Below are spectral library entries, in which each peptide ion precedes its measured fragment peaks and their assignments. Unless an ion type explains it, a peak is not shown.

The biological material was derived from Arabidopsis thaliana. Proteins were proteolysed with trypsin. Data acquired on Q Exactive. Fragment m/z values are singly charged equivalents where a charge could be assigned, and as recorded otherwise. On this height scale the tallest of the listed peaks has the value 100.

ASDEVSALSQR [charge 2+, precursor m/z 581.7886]
889.473:19 y(8)
760.427:20 y(7)
661.361:100 y(6)
574.329:17 y(5)
390.210:5 y(3)
Conf.: firm, 99%

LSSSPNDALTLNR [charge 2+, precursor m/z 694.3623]
1187.599:8 y(11)
1100.568:7 y(10)
1013.535:100 y(9)
996.508:2 y(9)-NH3
916.477:8 y(8)
802.441:7 y(7)
687.412:13 y(6)
616.377:7 y(5)
550.788:8 y(10)++
541.782:2 y(10)-H2O++
503.294:14 y(4)
402.246:2 y(3)
398.165:2 int. PNDA
357.176:6 b(4)-H2O
327.129:3 int. PND
289.162:2 y(2)
270.144:6 b(3)-H2O
212.102:2 int. PN
201.123:9 b(2)
175.119:2 y(1)
173.128:3 a(2)
Conf.: firm, 99%

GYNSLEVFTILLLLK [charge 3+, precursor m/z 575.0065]
960.651:23 y(8)
813.583:100 y(7)
712.536:40 y(6)
599.451:71 y(5)
486.366:50 y(4)
373.282:9 y(3)
340.260:18 int. ILL
260.198:11 y(2)
227.176:13 int. IL
201.123:5 int. SL
193.097:47 a(2)
147.113:4 y(1)
136.076:16 imm. Y
120.081:31 imm. F
Conf.: firm, 99%